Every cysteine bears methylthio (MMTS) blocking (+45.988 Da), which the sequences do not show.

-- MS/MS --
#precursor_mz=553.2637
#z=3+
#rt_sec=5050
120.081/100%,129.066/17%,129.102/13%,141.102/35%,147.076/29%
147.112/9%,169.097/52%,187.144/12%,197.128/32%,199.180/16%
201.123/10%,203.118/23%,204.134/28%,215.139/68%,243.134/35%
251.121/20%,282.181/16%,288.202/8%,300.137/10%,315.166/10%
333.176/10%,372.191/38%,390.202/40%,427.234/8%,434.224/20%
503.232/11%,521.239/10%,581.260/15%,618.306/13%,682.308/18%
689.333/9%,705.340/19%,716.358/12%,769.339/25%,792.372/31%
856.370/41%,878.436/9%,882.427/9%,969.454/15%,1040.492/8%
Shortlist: {"EIFMPALSSTM[+15.9949]TEGK": 0.99}
Mods: oxidation on M11 | Molecular formula: C71H116N16O25S2 | Calculated monoisotopic mass: 1656.7739 Da | Intensity explained: 78% | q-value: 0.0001 | Neutral mass: 1656.769 Da
Peak annotations: 147.11 (y1 +K), 204.13 (y2 +G), 333.18 (y3 +E), 434.22 (y4 +T), 581.26 (y5 +M[+15.9949]), 682.31 (y6 +T), 769.34 (y7 +S), 856.37 (y8 +S), 969.45 (y9 +L), 1040.49 (y10 +A), 243.13 (b2 +EI), 390.20 (b3 +F), 521.24 (b4 +M), 689.33 (b6 +PA), 129.10 (y1-H2O), 315.17 (y3-H2O), 618.31 (y6-CH4SO), 705.34 (y7-CH4SO), 792.37 (y8-CH4SO), 372.19 (b3-H2O), 503.23 (b4-H2O), 215.14 (a2), 141.10 (int(PA-CO)), 169.10 (int(PA)), 201.12 (int(LS)), 282.18 (int(PAL)), 300.14 (int(MPA)), 120.08 (immonium F)

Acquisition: Taxonomy: Marchantia polymorpha. Proteins were proteolysed with trypsin. Spectra were acquired by HCD fragmentation; the instrument was Orbitrap Exploris 480.